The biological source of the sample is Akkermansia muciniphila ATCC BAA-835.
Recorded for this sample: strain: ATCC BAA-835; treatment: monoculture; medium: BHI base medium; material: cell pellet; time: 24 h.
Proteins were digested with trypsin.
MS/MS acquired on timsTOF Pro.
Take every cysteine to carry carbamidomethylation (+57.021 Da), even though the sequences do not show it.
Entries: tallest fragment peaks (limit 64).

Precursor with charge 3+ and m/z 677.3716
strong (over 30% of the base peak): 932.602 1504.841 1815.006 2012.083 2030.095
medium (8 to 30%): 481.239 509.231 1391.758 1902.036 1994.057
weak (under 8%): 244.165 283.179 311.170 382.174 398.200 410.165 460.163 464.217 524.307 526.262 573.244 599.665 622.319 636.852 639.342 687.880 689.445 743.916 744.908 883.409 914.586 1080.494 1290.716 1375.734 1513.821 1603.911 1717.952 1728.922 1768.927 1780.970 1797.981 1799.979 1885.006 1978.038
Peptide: QSPNVLTQDDPRPLPKPK
Confidence in the match: almost certain
Other contenders: none
Mods: none | Explained intensity: 70% | Backbone bonds with an ion: 9 of 17 | Protein match: Uncharacterized protein (Amuc_1102, B2UR43) | Location: 46-63 | Protein's organism: Akkermansia muciniphila | Precursor neutral mass: 2029.093 Da | Order taken from the database: Q8-D10, P11-K16, P17-K18
Explained peaks:
ion	m/z
y2	244.165
int PNV	311.170
int SPNV	398.200
b4-NH3	410.165
int TQDD	460.163
b5-NH3	509.231
b5	526.262
b6-NH3	622.319
y11-H2O 2+	636.852
b6	639.342
int PRPLPK	689.445
y13-H2O 2+	743.916
y8	932.602
b10-H2O	1080.494
y11	1290.716
y12	1391.758
y13	1504.841
y14	1603.911
y15	1717.952
b16-H2O	1768.927
y16-NH3	1797.981
y16	1815.006
y17-NH3	1885.006
y17	1902.036
precursor	2030.095